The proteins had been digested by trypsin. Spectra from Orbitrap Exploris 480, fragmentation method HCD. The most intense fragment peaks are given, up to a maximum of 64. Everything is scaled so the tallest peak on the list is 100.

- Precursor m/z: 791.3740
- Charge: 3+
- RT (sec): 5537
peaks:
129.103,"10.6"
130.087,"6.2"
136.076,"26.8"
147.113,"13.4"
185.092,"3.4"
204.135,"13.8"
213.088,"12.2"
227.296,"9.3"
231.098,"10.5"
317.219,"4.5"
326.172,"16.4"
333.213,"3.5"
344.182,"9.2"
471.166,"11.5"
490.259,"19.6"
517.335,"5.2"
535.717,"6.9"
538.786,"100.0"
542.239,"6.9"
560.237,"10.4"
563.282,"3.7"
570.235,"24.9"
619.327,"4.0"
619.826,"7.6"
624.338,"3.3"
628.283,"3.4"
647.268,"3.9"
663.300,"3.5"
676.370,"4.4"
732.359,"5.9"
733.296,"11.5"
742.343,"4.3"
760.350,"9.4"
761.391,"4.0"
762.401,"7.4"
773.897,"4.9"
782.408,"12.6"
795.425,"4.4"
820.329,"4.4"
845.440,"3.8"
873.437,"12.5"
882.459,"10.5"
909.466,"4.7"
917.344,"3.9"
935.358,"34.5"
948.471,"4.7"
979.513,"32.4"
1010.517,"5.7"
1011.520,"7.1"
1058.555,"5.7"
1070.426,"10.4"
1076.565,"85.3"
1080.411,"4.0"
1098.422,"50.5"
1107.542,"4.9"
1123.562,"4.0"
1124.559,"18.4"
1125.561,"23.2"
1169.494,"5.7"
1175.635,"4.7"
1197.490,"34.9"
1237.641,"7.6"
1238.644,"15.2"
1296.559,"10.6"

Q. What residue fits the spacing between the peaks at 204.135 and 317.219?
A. Gap of 113.084 observed, consistent with residue mass 113.084 for leucine or isoleucine (L/I).

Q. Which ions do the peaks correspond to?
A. 129.103 = y1-H2O, 130.087 = y1-NH3, 136.076 = imm(Y), 147.113 = y1, 185.092 = internal PS, 204.135 = y2, 317.219 = y3, 471.166 = b4, 490.259 = y9++, 517.335 = y5, 538.786 = y10++, 542.239 = a5, 560.237 = internal PPSYD, 570.235 = b5, 647.268 = internal PPSYDS, 663.300 = internal PSYDSL, 733.296 = b6, 795.425 = y7, 820.329 = b7, 882.459 = y8, 917.344 = b8-H2O, 935.358 = b8, 979.513 = y9, 1058.555 = y10-H2O, 1070.426 = a9, 1076.565 = y10, 1080.411 = b9-H2O, 1098.422 = b9, 1169.494 = a10, 1175.635 = y11, 1197.490 = b10, 1296.559 = b11

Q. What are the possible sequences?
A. MDSHVYSDYVVPPSYDSLLGK
Est. probability: 99%

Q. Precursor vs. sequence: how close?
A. Calculation gives m/z 791.3753, hence an error of -1.7 ppm.